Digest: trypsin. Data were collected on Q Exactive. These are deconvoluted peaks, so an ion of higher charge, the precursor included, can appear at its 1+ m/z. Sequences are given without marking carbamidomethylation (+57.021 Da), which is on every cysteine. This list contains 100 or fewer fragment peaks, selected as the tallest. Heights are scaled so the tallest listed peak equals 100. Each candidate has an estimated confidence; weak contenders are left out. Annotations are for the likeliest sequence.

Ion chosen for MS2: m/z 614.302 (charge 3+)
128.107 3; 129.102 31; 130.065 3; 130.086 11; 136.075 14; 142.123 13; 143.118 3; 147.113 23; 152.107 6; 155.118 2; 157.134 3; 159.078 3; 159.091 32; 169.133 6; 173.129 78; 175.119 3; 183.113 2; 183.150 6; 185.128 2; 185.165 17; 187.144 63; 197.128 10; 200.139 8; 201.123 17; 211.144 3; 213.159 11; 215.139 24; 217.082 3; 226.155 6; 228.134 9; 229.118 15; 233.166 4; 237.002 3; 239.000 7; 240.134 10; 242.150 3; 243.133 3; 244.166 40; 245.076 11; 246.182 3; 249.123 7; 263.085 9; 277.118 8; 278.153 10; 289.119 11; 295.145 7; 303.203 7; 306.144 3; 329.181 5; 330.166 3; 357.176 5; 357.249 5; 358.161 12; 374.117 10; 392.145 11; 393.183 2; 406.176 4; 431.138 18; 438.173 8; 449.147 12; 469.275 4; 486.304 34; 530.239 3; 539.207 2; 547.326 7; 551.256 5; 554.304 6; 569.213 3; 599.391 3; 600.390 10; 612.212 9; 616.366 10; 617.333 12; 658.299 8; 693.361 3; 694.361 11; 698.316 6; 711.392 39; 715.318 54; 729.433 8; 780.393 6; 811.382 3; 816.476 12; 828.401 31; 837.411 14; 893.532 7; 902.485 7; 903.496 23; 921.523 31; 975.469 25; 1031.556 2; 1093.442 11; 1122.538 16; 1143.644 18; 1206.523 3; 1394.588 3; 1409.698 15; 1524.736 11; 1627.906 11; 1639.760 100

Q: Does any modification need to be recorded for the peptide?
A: None.

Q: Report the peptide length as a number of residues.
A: Length: 16 residues.

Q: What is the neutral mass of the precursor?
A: With 1.00728 as the proton mass, (m/z − 1.00728) × 3 = 1839.884 Da.

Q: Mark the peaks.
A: y1 at 147.113, y2 at 278.153, y3 at 393.183, y4 at 530.239, y6 at 658.299, y7 at 715.318, y7^2 at 358.161, y8 at 828.401, y9 at 975.469, y10 at 1122.538, b2 at 215.139, y1-H2O at 129.102, y1-NH3 at 130.086, y8-NH3 at 811.382, b2-H2O at 197.128, a2 at 187.144, IGG internal at 228.134, TLD internal at 330.166, DEF internal at 392.145

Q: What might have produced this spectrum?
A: LTLDEFFFIGGAHDMK, probability 99%

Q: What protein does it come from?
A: Neurexin-4 (NEMVEDRAFT_v1g240263, A7RRW5), residues 182 to 197.

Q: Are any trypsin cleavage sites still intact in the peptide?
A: Count: 0.

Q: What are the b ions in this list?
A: b2.